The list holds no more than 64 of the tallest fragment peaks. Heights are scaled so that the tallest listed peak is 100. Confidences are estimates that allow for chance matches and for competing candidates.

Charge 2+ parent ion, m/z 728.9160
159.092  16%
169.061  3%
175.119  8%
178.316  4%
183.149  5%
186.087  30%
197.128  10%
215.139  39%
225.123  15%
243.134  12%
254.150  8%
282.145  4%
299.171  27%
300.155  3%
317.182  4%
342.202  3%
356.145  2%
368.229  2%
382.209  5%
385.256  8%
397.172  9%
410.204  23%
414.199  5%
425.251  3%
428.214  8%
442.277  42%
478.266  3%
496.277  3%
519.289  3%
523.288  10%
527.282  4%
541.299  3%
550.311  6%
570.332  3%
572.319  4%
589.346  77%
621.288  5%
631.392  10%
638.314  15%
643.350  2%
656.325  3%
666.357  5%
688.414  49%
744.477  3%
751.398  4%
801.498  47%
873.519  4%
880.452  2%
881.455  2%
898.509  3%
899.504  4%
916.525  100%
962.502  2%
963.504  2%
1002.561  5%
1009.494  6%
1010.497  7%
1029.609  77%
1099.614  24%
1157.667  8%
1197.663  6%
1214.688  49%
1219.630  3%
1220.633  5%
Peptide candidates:
1) ELGQLDLVFGPLR, 0.90
Monoisotopic mass: 1455.8086 Da
Precursor error: +6.1 ppm
Explained intensity: 80%
Bonds covered: 10 of 12
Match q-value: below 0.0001
Order taken from the database: E1-L2, P11-L12
Interpreted peaks: y1 175.119, y3 385.256, y4 442.277, y5 589.346, y6 688.414, y7 801.498, y8 916.525, y9 1029.609, y10 1157.667, y11 1214.688, b2 243.134, b3 300.155, b4 428.214, b5 541.299, b6 656.325, y3-NH3 368.229, y4-NH3 425.251, y5-NH3 572.319, y8-H2O 898.509, y8-NH3 899.504, y10-H2O^2+ 570.332, y11-NH3 1197.663, b2-H2O 225.123, b3-H2O 282.145, b4-H2O 410.204, b5-H2O 523.288, b6-H2O 638.314, b7-H2O 751.398, a2 215.139, internal-GQ 186.087, internal-LGQ 299.171, internal-LDL 342.202, internal-GQLD 414.199
Probably mixed in: AVWPEELPLFVR (2+), giving y5 631.392, y6 744.477, y7 873.519, y8 1002.561, y9 1099.614

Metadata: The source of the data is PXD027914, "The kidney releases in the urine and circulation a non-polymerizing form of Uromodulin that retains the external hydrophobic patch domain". Experimental condition: organism: Homo sapiens; method: Orbitrap Fusion Lumos, trypsin digest, EThcD. The peptides come from proteins digested with trypsin. Fragmentation mode: HCD.